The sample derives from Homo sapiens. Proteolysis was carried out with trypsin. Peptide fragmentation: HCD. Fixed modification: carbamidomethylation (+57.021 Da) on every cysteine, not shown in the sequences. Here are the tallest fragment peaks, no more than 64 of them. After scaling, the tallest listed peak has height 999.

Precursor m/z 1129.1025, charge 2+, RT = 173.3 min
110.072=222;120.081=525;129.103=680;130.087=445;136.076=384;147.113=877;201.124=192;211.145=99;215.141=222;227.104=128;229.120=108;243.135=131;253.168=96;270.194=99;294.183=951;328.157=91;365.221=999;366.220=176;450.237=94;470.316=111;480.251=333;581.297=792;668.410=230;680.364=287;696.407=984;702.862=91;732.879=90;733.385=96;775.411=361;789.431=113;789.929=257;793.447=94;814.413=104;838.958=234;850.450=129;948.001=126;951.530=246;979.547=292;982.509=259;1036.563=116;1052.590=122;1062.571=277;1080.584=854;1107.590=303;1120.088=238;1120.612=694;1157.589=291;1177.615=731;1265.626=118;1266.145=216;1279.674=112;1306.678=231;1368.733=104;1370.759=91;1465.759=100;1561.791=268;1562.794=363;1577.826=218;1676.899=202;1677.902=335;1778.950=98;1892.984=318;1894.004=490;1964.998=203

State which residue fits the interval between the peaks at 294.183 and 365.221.
Taking the difference yields 71.038, in agreement with alanine (A), residue mass 71.037.

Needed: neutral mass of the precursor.
Result 2256.190 Da; calc: (m/z − 1.00728) × 2.

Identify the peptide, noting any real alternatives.
IRLSPEPWTPETGLVTDAFK
Estimated probability: 99%

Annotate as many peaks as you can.
- 120.081: Imm-F
- 129.103: y1-18
- 130.087: y1-17
- 147.113: y1
- 201.124: int(LS)
- 227.104: int(PE)
- 253.168: b2-17
- 270.194: b2
- 294.183: y2
- 365.221: y3
- 470.316: b4
- 480.251: y4
- 581.297: y5
- 668.410: a6
- 680.364: y6
- 696.407: b6
- 732.879: b13^2+
- 733.385: b13^2+ isotope
- 789.431: b14^2+
- 793.447: b7
- 838.958: b15^2+
- 850.450: y8
- 951.530: y9
- 979.547: b8
- 982.509: b18^2+
- 1052.590: a9
- 1062.571: b9-18
- 1080.584: b9
- 1120.088: precursor-18^2+
- 1177.615: b10
- 1306.678: b11
- 1561.791: y14
- 1562.794: y14 isotope
- 1577.826: b14
- 1676.899: b15
- 1677.902: b15 isotope
- 1892.984: b17

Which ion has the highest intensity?
At m/z 365.221: y3, corresponding to the last 3 residues (AFK), charge 1+.

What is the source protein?
Fatty acid CoA ligase Acsl3 (ACSL3, O95573), residues 680 to 699.

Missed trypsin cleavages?
Cleavage did not occur after R2; the total is 1.

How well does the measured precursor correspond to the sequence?
Compared with the calculated m/z (1129.0968), the error amounts to +5.1 ppm.